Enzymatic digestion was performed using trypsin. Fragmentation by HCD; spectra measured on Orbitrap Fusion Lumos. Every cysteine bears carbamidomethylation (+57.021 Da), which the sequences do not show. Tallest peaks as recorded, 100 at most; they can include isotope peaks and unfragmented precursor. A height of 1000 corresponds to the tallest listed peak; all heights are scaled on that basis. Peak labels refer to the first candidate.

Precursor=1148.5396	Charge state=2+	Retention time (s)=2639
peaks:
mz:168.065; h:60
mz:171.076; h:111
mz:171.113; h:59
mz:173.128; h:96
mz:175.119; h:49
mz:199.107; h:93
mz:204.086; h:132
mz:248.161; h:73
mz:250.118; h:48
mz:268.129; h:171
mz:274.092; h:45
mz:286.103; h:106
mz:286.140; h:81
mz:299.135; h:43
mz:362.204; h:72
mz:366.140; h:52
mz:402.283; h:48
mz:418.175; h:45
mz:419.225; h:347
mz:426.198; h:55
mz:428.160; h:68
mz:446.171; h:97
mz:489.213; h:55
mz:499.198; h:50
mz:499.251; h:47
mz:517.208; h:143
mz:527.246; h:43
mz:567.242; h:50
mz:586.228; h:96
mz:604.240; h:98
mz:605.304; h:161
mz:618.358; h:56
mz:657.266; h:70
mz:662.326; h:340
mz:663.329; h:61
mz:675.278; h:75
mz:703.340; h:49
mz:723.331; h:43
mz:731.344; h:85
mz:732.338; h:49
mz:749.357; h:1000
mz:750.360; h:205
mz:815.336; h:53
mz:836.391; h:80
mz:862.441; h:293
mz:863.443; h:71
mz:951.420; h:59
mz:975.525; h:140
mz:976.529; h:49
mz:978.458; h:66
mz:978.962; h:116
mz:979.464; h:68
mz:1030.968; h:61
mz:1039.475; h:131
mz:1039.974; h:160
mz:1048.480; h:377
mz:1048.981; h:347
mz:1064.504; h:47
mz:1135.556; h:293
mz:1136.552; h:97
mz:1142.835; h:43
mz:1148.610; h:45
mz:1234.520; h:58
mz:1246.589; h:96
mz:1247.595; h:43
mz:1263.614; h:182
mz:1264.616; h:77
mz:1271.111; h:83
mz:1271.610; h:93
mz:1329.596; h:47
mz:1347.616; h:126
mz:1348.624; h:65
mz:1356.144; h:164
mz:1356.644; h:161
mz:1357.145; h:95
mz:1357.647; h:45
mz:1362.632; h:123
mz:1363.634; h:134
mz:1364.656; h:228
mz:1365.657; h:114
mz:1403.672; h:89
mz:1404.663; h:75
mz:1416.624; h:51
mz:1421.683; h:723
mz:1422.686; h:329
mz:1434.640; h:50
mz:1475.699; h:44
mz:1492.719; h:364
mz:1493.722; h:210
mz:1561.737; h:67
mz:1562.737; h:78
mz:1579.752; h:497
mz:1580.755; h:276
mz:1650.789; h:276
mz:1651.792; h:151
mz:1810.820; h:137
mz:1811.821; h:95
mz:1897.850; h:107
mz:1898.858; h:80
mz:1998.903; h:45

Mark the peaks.
248.16 y2, 362.20 y3, 419.23 y4, 605.30 y5, 662.33 y6, 749.36 y7, 862.44 y8, 975.53 y9, 1135.56 y10, 1263.61 y11, 1364.66 y12, 1421.68 y13, 1492.72 y14, 1579.75 y15, 1650.79 y16, 1810.82 y17, 1897.85 y18, 1998.90 y19, 1048.48 y20(2+), 1434.64 b14, 731.34 y7-H2O, 1246.59 y11-NH3, 1403.67 y13-H2O, 1475.70 y14-NH3, 1561.74 y15-H2O, 1562.74 y15-NH3, 1039.48 y20-H2O(2+), 1416.62 b14-H2O, 173.13 a2, 171.11 internal PT-CO, 199.11 internal PT, 268.13 internal PTS-H2O, 286.14 internal PTS, 446.17 internal PTSC, 517.21 internal PTSCA, 604.24 internal PTSCAS, 663.33 y6 iso1, 750.36 y7 iso1, 863.44 y8 iso1, 976.53 y9 iso1, 1039.97 y20-H2O(2+) iso1, 1048.98 y20(2+) iso1, 1136.55 y10 iso1, 1247.60 y11-NH3 iso1, 1264.62 y11 iso1, 1365.66 y12 iso1, 1422.69 y13 iso1, 1493.72 y14 iso1, 1580.76 y15 iso1, 1651.79 y16 iso1, 1811.82 y17 iso1, 1898.86 y18 iso1

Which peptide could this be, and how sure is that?
SLPTSCASAGTQCLISGWGNTK, 99%

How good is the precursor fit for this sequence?
The theoretical m/z is 1148.5385, which gives an error of +1.0 ppm.

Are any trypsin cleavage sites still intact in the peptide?
Count: 0.

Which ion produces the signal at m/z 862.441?
The peak at m/z 862.441 is assigned to y8, which represents the last 8 residues (ISGWGNTK), charge 1+.

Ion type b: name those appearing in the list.
b14.